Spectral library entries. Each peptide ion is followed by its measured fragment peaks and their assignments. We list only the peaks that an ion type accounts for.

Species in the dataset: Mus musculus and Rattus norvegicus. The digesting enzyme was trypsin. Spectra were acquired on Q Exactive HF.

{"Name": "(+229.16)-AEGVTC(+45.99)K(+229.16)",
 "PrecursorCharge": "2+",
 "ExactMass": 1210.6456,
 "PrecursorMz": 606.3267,
 "mz_array": [230.169, 273.210, 301.205, 376.273, 402.252, 430.247, 487.269, 525.268, 558.342, 586.336, 626.317, 782.404, 911.446],
 "intensity_array": [10000, 948, 879, 3269, 288, 1390, 696, 260, 759, 642, 977, 714, 279],
 "ion": ["whole tag", "a1", "b1", "y1", "a2", "b2", "b3", "y2", "a4", "b4", "y3", "y5", "y6"]}
Conf.: 0.99